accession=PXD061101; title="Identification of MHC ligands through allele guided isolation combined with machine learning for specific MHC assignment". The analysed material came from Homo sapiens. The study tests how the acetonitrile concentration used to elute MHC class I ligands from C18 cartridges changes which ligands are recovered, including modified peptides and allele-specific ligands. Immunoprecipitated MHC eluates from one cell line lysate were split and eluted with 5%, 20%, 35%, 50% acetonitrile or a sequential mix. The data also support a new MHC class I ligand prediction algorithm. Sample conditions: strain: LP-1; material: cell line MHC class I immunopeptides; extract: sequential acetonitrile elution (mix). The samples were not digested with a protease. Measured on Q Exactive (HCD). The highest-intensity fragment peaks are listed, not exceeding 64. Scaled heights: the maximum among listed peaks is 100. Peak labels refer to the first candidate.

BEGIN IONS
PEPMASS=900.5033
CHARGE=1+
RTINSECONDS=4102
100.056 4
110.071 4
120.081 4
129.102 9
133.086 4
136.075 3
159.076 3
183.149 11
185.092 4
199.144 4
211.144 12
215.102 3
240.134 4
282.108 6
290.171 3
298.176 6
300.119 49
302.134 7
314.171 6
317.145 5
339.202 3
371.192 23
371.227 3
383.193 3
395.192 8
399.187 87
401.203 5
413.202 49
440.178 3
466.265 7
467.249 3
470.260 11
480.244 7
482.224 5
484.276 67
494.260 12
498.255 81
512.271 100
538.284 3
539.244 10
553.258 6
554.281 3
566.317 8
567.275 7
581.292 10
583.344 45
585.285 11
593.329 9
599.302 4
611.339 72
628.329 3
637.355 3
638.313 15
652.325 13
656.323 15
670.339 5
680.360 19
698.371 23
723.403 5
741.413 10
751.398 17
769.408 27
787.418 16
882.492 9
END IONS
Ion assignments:
ion	m/z
y3 +SAL	290.171
y8	787.418
b2 +LP	211.144
b3 +S	298.176
b4 +D	413.202
b5 +V	512.271
b6 +V	611.339
b7 +S	698.371
b8 +A	769.408
y4-H2O	371.227
b4-H2O	395.192
b5-H2O	494.260
b6-H2O	593.329
b7-H2O	680.360
b8-H2O	751.398
a2	183.149
a5	484.276
a6	583.344
a8	741.413
p-H2O	882.492
internal PSD-H2O	282.108
internal PSD	300.119
internal SDV	302.134
internal DVV	314.171
internal PSDV	399.187
internal SDVV	401.203
internal PSDVV	498.255
internal PSDVVS	585.285
Match: LPSDVVSAL
Match probability: 99%
Runners-up: none
Mods: none
Molecular formula: C40H69N9O14
Theoretical neutral mass: 899.4964 Da
Precursor error: -0.4 ppm
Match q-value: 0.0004
Order not fixed by the main ion series: none